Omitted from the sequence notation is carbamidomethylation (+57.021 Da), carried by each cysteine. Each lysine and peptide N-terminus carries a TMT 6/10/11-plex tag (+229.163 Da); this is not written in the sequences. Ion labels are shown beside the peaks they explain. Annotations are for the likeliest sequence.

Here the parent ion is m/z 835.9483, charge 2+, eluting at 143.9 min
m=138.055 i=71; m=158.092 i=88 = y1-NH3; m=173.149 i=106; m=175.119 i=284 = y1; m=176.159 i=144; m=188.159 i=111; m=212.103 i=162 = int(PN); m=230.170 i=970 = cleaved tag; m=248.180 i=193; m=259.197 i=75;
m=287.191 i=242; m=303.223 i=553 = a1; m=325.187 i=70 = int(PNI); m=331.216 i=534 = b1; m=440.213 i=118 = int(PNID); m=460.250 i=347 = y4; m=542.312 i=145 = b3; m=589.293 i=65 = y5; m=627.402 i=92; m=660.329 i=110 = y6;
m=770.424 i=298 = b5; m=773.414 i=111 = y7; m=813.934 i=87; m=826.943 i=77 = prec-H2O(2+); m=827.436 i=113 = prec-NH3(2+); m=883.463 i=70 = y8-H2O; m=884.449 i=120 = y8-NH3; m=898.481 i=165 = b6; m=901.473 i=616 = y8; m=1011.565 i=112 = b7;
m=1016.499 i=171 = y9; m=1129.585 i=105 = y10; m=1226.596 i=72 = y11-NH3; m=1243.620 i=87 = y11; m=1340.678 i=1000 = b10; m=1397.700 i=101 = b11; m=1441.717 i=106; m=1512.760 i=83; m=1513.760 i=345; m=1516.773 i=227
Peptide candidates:
1. TPNIDQLAEEGVR (99%)
Molecular formula: C68[13C]4H120N19[15N]O25 | Monoisotopic mass: 1669.8838 Da | Error: -1.1 ppm | Bonds covered: 12 of 12 | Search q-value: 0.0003 | Protein: Arylsulfatase D (ARSD, P51689) | Precursor neutral mass: 1669.882 Da | Order not fixed by the main ion series: none

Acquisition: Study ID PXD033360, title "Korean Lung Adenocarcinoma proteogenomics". Species: Homo sapiens. Proteolytic enzyme: trypsin. Run on Q Exactive, fragmented with HCD.